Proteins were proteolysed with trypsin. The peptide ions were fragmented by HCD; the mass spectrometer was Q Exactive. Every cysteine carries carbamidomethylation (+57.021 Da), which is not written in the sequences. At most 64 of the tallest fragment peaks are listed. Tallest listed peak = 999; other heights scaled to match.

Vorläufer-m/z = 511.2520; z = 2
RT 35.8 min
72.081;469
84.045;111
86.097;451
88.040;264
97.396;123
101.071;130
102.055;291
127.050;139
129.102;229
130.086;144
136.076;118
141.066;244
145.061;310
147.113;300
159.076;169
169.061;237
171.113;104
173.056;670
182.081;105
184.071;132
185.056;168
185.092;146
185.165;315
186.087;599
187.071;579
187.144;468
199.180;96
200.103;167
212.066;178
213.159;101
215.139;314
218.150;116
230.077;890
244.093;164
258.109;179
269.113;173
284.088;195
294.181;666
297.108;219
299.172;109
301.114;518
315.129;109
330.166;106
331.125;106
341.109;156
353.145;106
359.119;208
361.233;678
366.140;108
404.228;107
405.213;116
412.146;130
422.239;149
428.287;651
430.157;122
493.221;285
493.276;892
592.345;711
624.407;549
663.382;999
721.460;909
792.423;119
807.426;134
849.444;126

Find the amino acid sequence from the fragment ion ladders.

With m/z 511.2520 and charge 2+, the precursor has a neutral mass of 1020.489 Da.

y ions in order from the C-terminus, measured from water plus a proton (19.018):
y1 147.113: +128.095 = K
y2 294.181: +147.068 = F
y3 422.239: +128.058 = Q
y4 493.276: +71.037 = A
y5 592.345: +99.069 = V
y6 663.382: +71.037 = A
y7 792.423: +129.041 = E
y8 849.444: +57.021 = G
Between the last y ion and the whole peptide (MH+): 172.05 = a gap consistent with D + G

b ions: N-terminus first, starting mass one proton (1.007):
b2 173.056: +172.049 = a gap consistent with D + G
b3 230.077: +57.021 = G
b4 359.119: +129.042 = E
b5 430.157: +71.038 = A

Reading, N- to C-terminus: [gap 172.049]GEAVAQFK (unresolved stretches are given as masses).

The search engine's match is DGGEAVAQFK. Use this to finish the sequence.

DG weighs 172.048, for the gap of 172.049.
Its calculated mass is 1020.488 Da, and the precursor gives 1020.489.

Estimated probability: 99%
Annotated peaks:
72.081 → Imm-V
84.045 → Imm-E-H2O
88.040 → a1
101.071 → Imm-Q
102.055 → Imm-E
129.102 → y1-H2O
130.086 → y1-NH3
145.061 → a2
147.113 → y1
159.076 → int GE-CO
169.061 → int GE-H2O
171.113 → int AV
173.056 → b2
187.071 → int GE
200.103 → int AQ
212.066 → b3-H2O
230.077 → b3
244.093 → int GGE
258.109 → int GEA
294.181 → y2
299.172 → int VAQ
315.129 → int GGEA
331.125 → a4
341.109 → b4-H2O
359.119 → b4
404.228 → y3-H2O
405.213 → y3-NH3
412.146 → b5-H2O
422.239 → y3
430.157 → b5
493.276 → y4
592.345 → y5
663.382 → y6
792.423 → y7
849.444 → y8
Likely also present: ANDPPVPLAK (2+, m/z 511.29): b2 186.087, y2 218.150, b3 301.114, y4 428.287, y6 624.407, y7 721.460